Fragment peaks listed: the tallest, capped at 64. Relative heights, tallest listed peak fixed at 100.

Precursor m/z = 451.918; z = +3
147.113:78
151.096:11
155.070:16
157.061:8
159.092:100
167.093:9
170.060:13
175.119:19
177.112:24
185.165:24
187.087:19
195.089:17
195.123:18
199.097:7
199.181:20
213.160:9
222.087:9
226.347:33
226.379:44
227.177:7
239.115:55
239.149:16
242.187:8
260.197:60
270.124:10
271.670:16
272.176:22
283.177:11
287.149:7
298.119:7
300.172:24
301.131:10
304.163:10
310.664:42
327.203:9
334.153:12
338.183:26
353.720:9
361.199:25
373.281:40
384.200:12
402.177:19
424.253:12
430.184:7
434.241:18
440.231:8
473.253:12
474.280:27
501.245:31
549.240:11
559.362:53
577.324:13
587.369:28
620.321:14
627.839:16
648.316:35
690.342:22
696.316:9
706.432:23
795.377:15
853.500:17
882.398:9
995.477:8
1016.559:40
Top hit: VTHYFFWLLK - very high
PTMs: none
Elemental formula: C71H96N14O13
Calculated mass: 1352.7281 Da
Backbone bonds with an ion: 8 of 9
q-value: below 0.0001
From protein: Phosphatidylinositol 4-phosphate 3-kinase C2 domain-containing subunit beta (PIK3C2B, O00750)
Residues: 950-959
Organism: Homo sapiens
Annotation: 159.092 [Imm-W], 147.113 [y1], 260.197 [y2], 239.115 [TH internal], 559.362 [y4], 373.281 [y3], 1016.559 [y7], 648.316 [b5], 501.245 [b4], 338.183 [b3], 300.172 [WL internal], 706.432 [y5], 272.176 [WL-CO internal], 199.181 [LL-CO internal], 402.177 [THY internal], 853.500 [y6], 627.839 [y9^2], 271.670 [y4-NH3^2], 795.377 [b6], 620.321 [a5], 334.153 [FW internal], 473.253 [a4], 301.131 [HY internal], 353.720 [y5^2], 242.187 [y2-H2O], 227.177 [LL internal]

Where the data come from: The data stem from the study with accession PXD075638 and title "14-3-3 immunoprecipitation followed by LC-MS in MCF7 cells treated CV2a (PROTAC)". The sample comes from Homo sapiens. Proteins were subjected to digestion with trypsin. The measurements used Orbitrap Exploris 480 as the mass spectrometer and HCD for fragmentation.